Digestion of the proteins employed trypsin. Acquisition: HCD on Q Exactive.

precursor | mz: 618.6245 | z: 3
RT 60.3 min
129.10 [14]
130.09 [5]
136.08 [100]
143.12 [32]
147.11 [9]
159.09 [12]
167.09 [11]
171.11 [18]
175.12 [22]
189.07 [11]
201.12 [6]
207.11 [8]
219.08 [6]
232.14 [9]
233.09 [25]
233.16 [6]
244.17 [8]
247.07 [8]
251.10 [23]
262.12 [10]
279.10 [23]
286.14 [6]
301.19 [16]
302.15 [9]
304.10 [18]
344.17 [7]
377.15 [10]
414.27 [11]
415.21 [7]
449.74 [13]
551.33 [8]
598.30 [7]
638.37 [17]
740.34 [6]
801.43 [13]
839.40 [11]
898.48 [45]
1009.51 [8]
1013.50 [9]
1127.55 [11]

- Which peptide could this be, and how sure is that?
  YDMGLFNDPYSHLGPK
Match confidence: secure

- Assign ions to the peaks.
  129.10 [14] y1-H2O
130.09 [5] y1-NH3
136.08 [100] immonium Y
143.12 [32] int(GL-CO)
147.11 [9] y1
159.09 [12] none
167.09 [11] none
171.11 [18] int(GL)
175.12 [22] none
189.07 [11] int(MG)
201.12 [6] none
207.11 [8] none
219.08 [6] int(DM-CO)
232.14 [9] none
233.09 [25] none
233.16 [6] none
244.17 [8] y2
247.07 [8] int(DM)
251.10 [23] a2
262.12 [10] int(FN)
279.10 [23] b2
286.14 [6] none
301.19 [16] y3
302.15 [9] int(MGL)
304.10 [18] int(DMG)
344.17 [7] none
377.15 [10] int(FND)
414.27 [11] y4
415.21 [7] none
449.74 [13] y8 2+
551.33 [8] y5
598.30 [7] int(PYSHL)
638.37 [17] y6
740.34 [6] none
801.43 [13] y7
839.40 [11] none
898.48 [45] y8
1009.51 [8] none
1013.50 [9] y9
1127.55 [11] y10